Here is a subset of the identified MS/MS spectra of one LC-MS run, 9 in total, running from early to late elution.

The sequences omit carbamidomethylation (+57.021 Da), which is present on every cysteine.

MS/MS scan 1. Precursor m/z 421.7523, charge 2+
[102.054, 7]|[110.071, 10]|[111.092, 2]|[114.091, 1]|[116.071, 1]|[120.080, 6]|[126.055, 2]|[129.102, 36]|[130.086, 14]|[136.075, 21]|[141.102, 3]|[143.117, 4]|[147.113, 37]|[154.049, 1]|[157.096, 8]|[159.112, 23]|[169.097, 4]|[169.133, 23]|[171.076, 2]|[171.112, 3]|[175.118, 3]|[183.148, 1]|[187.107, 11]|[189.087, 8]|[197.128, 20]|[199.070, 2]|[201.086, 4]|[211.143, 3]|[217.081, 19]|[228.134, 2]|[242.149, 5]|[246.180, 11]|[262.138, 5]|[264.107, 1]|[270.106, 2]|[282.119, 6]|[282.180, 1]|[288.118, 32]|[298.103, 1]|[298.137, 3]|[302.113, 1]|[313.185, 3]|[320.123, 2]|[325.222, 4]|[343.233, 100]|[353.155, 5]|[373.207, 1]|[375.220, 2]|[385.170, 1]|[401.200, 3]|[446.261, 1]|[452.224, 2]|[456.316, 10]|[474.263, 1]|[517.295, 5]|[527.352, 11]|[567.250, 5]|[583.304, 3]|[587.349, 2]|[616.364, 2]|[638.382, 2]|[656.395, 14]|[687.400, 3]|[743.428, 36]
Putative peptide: VSEALPVK
Confidence: near certain
Peak identities:
| m/z | ion |
|---|---|
| 102.054 | immonium E |
| 129.102 | y1-H2O |
| 130.086 | y1-NH3 |
| 147.113 | y1 |
| 159.112 | a2 |
| 169.097 | b2-H2O |
| 169.133 | internal PV-CO |
| 183.148 | internal LP-CO |
| 187.107 | b2 |
| 189.087 | internal SE-CO |
| 197.128 | internal PV |
| 199.070 | internal SE-H2O |
| 201.086 | internal EA |
| 211.143 | internal LP |
| 217.081 | internal SE |
| 246.180 | y2 |
| 270.106 | internal SEA-H2O |
| 282.180 | internal ALP |
| 288.118 | internal SEA |
| 298.137 | b3-H2O |
| 325.222 | y3-H2O |
| 343.233 | y3 |
| 401.200 | internal SEAL |
| 456.316 | y4 |
| 527.352 | y5 |
| 638.382 | y6-H2O |
| 656.395 | y6 |
| 743.428 | y7 |
Likely also present: GVAVAAIDK/2 at m/z 422.25, with b2 157.096, b3 228.134, y2 262.138, y3 375.220, y4 446.261, y5 517.295, y6 616.364, y7 687.400

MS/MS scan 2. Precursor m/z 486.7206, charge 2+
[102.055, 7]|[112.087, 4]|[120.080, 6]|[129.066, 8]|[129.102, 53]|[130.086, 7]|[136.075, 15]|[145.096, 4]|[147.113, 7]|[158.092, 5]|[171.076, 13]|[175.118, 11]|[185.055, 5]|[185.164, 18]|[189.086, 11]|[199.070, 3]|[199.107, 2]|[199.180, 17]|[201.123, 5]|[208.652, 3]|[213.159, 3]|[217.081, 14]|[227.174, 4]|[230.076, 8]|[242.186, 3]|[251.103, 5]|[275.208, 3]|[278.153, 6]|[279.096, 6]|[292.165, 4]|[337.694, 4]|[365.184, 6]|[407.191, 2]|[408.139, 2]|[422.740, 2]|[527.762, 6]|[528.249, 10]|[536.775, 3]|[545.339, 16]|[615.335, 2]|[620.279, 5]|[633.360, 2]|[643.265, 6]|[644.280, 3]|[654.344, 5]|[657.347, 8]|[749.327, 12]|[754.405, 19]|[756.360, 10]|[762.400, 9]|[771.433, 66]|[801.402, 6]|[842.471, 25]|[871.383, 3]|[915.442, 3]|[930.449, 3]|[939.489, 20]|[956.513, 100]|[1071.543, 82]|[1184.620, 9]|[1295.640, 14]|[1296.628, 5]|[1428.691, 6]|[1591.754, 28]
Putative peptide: TDIDYSMK
Confidence: very likely
Peak identities:
| m/z | ion |
|---|---|
| 129.102 | y1-H2O |
| 130.086 | y1-NH3 |
| 136.075 | immonium Y |
| 147.113 | y1 |
| 189.086 | a2 |
| 199.070 | b2-H2O |
| 217.081 | b2 |
| 278.153 | y2 |
| 365.184 | y3 |
| 528.249 | y4 |
| 756.360 | y6 |
| 871.383 | y7 |

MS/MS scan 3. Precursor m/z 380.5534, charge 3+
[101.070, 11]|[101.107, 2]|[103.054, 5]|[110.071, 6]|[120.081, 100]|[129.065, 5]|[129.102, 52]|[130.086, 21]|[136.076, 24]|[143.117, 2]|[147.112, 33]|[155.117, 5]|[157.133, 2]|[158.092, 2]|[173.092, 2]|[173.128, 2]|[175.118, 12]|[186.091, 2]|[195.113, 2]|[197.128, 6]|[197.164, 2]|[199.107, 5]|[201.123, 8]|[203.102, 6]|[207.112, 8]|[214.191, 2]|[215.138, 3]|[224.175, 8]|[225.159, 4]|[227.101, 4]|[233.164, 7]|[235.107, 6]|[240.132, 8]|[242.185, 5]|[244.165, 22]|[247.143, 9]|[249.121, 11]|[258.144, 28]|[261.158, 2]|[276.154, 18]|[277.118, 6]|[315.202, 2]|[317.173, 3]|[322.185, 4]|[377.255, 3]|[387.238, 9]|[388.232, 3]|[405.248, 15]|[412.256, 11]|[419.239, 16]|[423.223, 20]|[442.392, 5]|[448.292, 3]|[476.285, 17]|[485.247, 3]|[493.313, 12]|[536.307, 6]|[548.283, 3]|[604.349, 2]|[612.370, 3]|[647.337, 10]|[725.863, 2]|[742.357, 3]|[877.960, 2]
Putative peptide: KLYAQLFEK
Confidence: near certain
Peak identities:
| m/z | ion |
|---|---|
| 101.070 | immonium Q |
| 101.107 | a1 |
| 120.081 | immonium F |
| 129.102 | y1-H2O |
| 130.086 | y1-NH3 |
| 136.076 | immonium Y |
| 147.112 | y1 |
| 207.112 | internal YA-CO |
| 214.191 | a2 |
| 224.175 | b2-H2O |
| 225.159 | b2-NH3 |
| 233.164 | internal LF-CO |
| 235.107 | internal YA |
| 242.185 | b2 |
| 249.121 | internal FE-CO |
| 258.144 | y2-H2O |
| 261.158 | internal LF |
| 276.154 | y2 |
| 277.118 | internal FE |
| 377.255 | a3 |
| 387.238 | b3-H2O |
| 405.248 | b3 |
| 423.223 | y3 |
| 448.292 | a4 |
| 476.285 | b4 |
| 536.307 | y4 |
| 604.349 | b5 |
| 647.337 | y5-NH3 |

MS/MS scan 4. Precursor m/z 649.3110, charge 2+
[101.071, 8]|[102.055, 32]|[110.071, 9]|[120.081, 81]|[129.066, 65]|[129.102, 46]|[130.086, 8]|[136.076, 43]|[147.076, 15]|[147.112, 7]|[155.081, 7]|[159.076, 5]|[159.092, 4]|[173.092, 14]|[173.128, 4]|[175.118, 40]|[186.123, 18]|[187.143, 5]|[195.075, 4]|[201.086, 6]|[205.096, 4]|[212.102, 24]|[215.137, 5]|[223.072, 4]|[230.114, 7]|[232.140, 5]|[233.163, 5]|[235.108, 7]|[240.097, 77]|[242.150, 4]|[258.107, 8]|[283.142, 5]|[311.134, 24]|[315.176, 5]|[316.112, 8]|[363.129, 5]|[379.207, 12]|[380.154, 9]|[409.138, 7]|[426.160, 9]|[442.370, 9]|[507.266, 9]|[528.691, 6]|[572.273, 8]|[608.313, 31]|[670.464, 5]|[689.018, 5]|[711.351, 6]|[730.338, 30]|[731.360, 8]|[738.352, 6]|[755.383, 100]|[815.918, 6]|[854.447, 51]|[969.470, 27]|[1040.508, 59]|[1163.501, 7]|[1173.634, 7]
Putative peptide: EQADVFTQGFR
Confidence: near certain
Peak identities:
| m/z | ion |
|---|---|
| 101.071 | immonium Q |
| 102.055 | a1 |
| 120.081 | immonium F |
| 175.118 | y1 |
| 205.096 | internal GF |
| 230.114 | a2 |
| 240.097 | b2-H2O |
| 258.107 | b2 |
| 311.134 | b3-H2O |
| 379.207 | y3 |
| 426.160 | b4-H2O |
| 507.266 | y4 |
| 608.313 | y5 |
| 738.352 | y6-NH3 |
| 755.383 | y6 |
| 854.447 | y7 |
| 969.470 | y8 |
| 1040.508 | y9 |

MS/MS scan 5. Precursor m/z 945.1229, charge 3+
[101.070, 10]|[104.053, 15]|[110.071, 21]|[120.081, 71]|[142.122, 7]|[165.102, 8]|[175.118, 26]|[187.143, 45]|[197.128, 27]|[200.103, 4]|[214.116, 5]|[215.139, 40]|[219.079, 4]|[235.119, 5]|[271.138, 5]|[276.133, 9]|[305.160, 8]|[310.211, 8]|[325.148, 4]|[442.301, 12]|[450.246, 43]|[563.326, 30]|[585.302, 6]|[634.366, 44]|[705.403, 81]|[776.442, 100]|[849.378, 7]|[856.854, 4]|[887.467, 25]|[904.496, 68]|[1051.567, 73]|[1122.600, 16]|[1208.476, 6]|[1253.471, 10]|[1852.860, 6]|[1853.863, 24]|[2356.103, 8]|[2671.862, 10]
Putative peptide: ITINDGQTHPVDSSDMAFQAAAIGAFR
Confidence: very likely
Peak identities:
| m/z | ion |
|---|---|
| 101.070 | immonium Q |
| 104.053 | immonium M |
| 110.071 | immonium H |
| 120.081 | immonium F |
| 175.118 | y1 |
| 187.143 | a2 |
| 197.128 | b2-H2O |
| 200.103 | internal QA |
| 214.116 | internal AAA |
| 215.139 | b2 |
| 235.119 | internal HP |
| 271.138 | internal QAA |
| 276.133 | internal FQ |
| 305.160 | y2-NH3 |
| 310.211 | b3-H2O |
| 450.246 | y4 |
| 563.326 | y5 |
| 634.366 | y6 |
| 705.403 | y7 |
| 776.442 | y8 |
| 887.467 | y9-NH3 |
| 904.496 | y9 |
| 1051.567 | y10 |
| 1122.600 | y11 |
| 1853.863 | y18 |

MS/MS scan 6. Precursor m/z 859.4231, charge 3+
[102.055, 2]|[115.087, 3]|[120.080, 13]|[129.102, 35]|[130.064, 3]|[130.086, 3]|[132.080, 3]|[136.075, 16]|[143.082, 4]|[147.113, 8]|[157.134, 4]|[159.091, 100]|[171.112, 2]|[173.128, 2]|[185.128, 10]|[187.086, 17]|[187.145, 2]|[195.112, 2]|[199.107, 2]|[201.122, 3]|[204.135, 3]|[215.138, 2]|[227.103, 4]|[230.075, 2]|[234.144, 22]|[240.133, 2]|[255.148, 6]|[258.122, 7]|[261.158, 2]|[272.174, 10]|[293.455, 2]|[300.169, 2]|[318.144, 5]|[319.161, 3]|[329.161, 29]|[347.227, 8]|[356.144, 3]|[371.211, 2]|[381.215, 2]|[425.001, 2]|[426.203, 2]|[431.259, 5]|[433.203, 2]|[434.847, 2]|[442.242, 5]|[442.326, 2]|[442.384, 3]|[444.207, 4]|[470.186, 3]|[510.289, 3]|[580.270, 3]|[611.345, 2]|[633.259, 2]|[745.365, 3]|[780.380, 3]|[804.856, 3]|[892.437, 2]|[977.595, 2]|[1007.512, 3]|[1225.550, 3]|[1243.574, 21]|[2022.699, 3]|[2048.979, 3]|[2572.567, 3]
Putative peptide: AAWLFSTLGEKEPEENYTYISK
Confidence: very likely
Peak identities:
| m/z | ion |
|---|---|
| 102.055 | immonium E |
| 115.087 | a2 |
| 120.080 | immonium F |
| 129.102 | y1-H2O |
| 130.086 | y1-NH3 |
| 136.075 | immonium Y |
| 143.082 | b2 |
| 147.113 | y1 |
| 159.091 | immonium W |
| 171.112 | internal LG |
| 173.128 | internal IS-CO |
| 187.145 | internal TL-CO |
| 199.107 | internal EP-CO |
| 201.122 | internal IS |
| 215.138 | internal TL |
| 227.103 | internal EP |
| 234.144 | y2 |
| 258.122 | internal AW |
| 261.158 | internal LF |
| 272.174 | internal WL-CO |
| 300.169 | internal WL |
| 329.161 | b3 |
| 347.227 | y3 |
| 356.144 | internal EPE |
| 442.242 | b4 |
| 444.207 | internal GEKE |
| 470.186 | internal PEEN |
| 510.289 | y4 |
| 611.345 | y5 |
| 780.380 | b14²⁺ |
| 1225.550 | y10-H2O |
| 1243.574 | y10 |
| 2048.979 | b18-H2O |

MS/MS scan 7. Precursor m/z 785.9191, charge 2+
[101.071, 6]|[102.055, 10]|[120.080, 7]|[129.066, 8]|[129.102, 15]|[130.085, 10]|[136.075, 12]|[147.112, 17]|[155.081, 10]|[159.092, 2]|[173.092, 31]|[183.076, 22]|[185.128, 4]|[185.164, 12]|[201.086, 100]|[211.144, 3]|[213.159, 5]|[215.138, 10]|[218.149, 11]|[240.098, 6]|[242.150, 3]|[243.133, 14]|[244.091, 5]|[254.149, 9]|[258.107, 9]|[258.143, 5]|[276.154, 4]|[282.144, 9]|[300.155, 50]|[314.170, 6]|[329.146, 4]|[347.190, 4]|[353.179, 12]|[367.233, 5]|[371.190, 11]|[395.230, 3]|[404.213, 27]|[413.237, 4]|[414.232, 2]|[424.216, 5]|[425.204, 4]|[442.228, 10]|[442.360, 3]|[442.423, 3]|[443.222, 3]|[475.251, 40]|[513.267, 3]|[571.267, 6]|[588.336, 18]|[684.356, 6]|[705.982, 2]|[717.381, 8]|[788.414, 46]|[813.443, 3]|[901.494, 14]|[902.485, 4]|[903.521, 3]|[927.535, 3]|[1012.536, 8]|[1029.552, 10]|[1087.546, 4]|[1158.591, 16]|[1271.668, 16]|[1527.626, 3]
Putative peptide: EAVIEQLAEIAGAEK
Confidence: near certain
Peak identities:
| m/z | ion |
|---|---|
| 101.071 | immonium Q |
| 102.055 | a1 |
| 129.066 | internal AG |
| 129.102 | y1-H2O |
| 130.085 | y1-NH3 |
| 147.112 | y1 |
| 173.092 | a2 |
| 183.076 | b2-H2O |
| 185.128 | internal LA |
| 185.164 | internal VI-CO |
| 201.086 | b2 |
| 213.159 | internal VI |
| 215.138 | internal IE-CO |
| 240.098 | internal EQ-H2O |
| 242.150 | internal QL |
| 243.133 | internal IE |
| 258.107 | internal EQ |
| 258.143 | y2-H2O |
| 276.154 | y2 |
| 282.144 | b3-H2O |
| 300.155 | b3 |
| 314.170 | internal LAE |
| 329.146 | internal AGAE |
| 347.190 | y3 |
| 353.179 | internal IEQ-H2O |
| 371.190 | internal IEQ |
| 395.230 | b4-H2O |
| 404.213 | y4 |
| 413.237 | b4 |
| 442.228 | internal EQLA |
| 475.251 | y5 |
| 588.336 | y6 |
| 717.381 | y7 |
| 788.414 | y8 |
| 901.494 | y9 |
| 1012.536 | y10-NH3 |
| 1029.552 | y10 |
| 1158.591 | y11 |
| 1271.668 | y12 |

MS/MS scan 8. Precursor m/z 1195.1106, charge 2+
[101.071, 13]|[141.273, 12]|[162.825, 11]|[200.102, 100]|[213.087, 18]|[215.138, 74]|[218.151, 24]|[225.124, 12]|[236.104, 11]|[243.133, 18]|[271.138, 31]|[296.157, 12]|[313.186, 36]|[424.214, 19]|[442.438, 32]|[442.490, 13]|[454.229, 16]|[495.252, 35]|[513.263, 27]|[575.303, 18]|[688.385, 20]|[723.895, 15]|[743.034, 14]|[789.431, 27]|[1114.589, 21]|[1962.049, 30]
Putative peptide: EIAQAVSAYIDNPDITIDELAK
Confidence: very likely
Peak identities:
| m/z | ion |
|---|---|
| 101.071 | immonium Q |
| 200.102 | internal AQ |
| 213.087 | internal PD |
| 215.138 | a2 |
| 218.151 | y2 |
| 225.124 | b2-H2O |
| 243.133 | b2 |
| 271.138 | internal AQA |
| 296.157 | b3-H2O |
| 313.186 | internal IAQ |
| 424.214 | b4-H2O |
| 495.252 | b5-H2O |
| 513.263 | b5 |
| 575.303 | y5 |
| 688.385 | y6 |
| 789.431 | y7 |
| 1114.589 | y10 |

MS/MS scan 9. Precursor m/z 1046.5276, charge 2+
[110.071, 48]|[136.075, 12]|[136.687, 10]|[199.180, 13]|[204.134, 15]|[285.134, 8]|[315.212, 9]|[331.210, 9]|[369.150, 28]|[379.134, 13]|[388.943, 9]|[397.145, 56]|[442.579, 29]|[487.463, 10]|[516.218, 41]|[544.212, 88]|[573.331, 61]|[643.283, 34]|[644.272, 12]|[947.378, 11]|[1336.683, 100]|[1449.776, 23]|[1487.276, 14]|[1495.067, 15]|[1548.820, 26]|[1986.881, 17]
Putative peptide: DGSHFVLPYQLFDIEGVR
Confidence: very likely
Peak identities:
| m/z | ion |
|---|---|
| 110.071 | immonium H |
| 136.075 | immonium Y |
| 285.134 | internal HF |
| 331.210 | y3 |
| 369.150 | a4 |
| 379.134 | b4-H2O |
| 397.145 | b4 |
| 516.218 | a5 |
| 544.212 | b5 |
| 573.331 | y5 |
| 643.283 | b6 |
| 1336.683 | y11 |
| 1449.776 | y12 |
| 1548.820 | y13 |

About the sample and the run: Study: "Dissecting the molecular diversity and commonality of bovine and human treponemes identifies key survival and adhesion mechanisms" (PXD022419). Comparative genomics of bovine digital dermatitis treponemes, human treponemes and a bovine gastrointestinal treponeme, supported by shotgun proteomics of the sequenced strains grown in routine culture. Proteomes were used to confirm expression of genes unique to bovine strains, such as the phosphate utilisation cluster and the mannuronic acid sugar pathway. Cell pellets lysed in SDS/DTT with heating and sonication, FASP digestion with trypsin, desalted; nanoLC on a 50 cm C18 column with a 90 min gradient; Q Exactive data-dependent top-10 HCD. Sample conditions: material: cell pellet. enzyme=trypsin. Data acquired on Q Exactive.